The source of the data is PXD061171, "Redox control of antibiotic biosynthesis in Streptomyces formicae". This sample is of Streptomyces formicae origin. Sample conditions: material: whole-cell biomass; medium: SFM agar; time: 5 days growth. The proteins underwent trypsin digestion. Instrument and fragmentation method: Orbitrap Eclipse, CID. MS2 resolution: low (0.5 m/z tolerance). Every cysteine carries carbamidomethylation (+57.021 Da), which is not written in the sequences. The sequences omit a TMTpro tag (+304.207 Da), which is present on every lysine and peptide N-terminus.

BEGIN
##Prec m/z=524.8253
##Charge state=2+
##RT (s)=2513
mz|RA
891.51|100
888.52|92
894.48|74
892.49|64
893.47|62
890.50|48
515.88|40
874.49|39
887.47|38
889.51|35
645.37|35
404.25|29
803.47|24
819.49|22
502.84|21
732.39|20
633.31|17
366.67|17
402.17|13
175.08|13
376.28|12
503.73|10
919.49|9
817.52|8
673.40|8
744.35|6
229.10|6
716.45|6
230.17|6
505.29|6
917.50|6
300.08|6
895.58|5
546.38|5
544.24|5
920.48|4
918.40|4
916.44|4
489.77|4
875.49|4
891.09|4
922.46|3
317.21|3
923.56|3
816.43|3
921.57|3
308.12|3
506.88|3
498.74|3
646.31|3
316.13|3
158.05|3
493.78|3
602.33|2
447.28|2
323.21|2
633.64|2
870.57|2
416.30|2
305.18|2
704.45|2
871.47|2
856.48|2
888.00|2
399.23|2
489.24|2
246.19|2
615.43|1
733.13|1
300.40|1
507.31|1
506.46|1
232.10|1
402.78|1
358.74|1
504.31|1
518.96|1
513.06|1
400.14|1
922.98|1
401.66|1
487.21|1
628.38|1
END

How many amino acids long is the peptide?
It has 7 residues.

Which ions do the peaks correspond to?
175.08 = y1+, 317.21 = y3+, 416.30 = y4+, 544.24 = y5+, 645.37 = y6+, 323.21 = y6++, 404.25 = b1+, 505.29 = b2+, 633.31 = b3+, 732.39 = b4+, 803.47 = b5+, 874.49 = b6+, 158.05 = y1-NH3+, 229.10 = y2-NH3+, 300.08 = y3-NH3+, 376.28 = a1+, 515.88 = prec-H2O++, 506.46 = b2+ isotope, 646.31 = y6+ isotope, 875.49 = b6+ isotope

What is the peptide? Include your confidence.
1) VTQVAAR (prob. 0.99)

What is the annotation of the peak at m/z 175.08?
The m/z 175.08 peak is y1+, meaning the last residue (R), charge 1+.